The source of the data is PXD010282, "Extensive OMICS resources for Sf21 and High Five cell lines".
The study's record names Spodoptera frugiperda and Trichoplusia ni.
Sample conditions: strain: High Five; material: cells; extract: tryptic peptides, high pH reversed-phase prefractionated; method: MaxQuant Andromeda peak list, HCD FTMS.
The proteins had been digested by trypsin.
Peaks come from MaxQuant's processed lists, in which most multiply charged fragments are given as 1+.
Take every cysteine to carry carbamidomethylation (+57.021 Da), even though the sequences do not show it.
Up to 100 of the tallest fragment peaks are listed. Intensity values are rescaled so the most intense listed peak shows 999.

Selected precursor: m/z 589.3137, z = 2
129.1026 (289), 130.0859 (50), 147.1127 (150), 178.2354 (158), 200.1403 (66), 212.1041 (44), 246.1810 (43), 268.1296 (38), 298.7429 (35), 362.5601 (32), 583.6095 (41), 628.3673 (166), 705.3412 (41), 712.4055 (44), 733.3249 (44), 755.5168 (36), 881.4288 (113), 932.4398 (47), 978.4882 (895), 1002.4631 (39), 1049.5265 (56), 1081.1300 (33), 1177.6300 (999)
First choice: KAPNYSEAAVK
P(correct): 99%
Precursor error: -0.9 ppm
Explained intensity: 51%
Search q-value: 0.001
Source protein: Uncharacterized protein LOC113492616 isoform X1 (LOC113492616, A0A7E5VCI5)
Location: 719-729
Species: Trichoplusia ni
Order taken from the database: N4-A9
Fragment matches: 129.1026 y1-18 | 130.0859 y1-17 | 147.1127 y1 | 200.1403 b2 | 212.1041 int PN | 246.1810 y2 | 881.4288 y8 | 932.4398 b9 | 978.4882 y9 | 1049.5265 y10